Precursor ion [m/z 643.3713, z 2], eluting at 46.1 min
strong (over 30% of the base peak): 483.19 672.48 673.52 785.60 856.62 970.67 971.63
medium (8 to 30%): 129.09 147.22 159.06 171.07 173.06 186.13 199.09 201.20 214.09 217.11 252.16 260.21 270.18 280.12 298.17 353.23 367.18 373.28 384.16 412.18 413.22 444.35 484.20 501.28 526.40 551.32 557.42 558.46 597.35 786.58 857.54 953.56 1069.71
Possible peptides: {"ESVNAIDLALLK": 0.99}
Formula: C57H100N14O19
Monoisotopic mass: 1284.7289 Da
Precursor mass error: -0.7 ppm
Intensity explained: 81%
Bonds covered: 10 of 11
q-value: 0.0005
Protein: cellulase (Ccel_1648, B8I2K6)
Location: 928-939
Neutral mass: 1284.728 Da
Specificity: one end was not made by the enzyme
Order not fixed by the main ion series: E1-S2
Explained peaks:
- y1, 147.22
- y2, 260.21
- y3, 373.28
- y4, 444.35
- y5, 557.42
- y6, 672.48
- y7, 785.60
- y8, 856.62
- y9, 970.67
- y10, 1069.71
- b2, 217.11
- b5, 501.28
- y1-H2O, 129.09
- y9-NH3, 953.56
- y10-H2O++, 526.40
- b2-H2O, 199.09
- b3-H2O, 298.17
- b4-H2O, 412.18
- b4-NH3, 413.22
- b5-H2O, 483.19
- b6-NH3, 597.35
- y5 isotope, 558.46
- y6 isotope, 673.52
- y7 isotope, 786.58
- y8 isotope, 857.54
- y9 isotope, 971.63

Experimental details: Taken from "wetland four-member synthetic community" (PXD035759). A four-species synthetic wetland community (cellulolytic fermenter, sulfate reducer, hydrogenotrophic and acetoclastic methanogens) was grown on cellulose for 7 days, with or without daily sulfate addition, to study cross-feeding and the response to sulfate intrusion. Sample conditions: organism: Ruminiclostridium cellulolyticum + Desulfovibrio vulgaris + Methanospirillum hungatei + Methanosaeta concilii; strain: H10 + Hildenborough + JF-1 + GP6; material: cells (quad-culture cell pellet); medium: modified VM medium with 10 g/L cellulose. Peptides were produced with trypsin as the protease. Setup: LTQ Orbitrap Elite, HCD. Fragment tolerance: 0.5 m/z.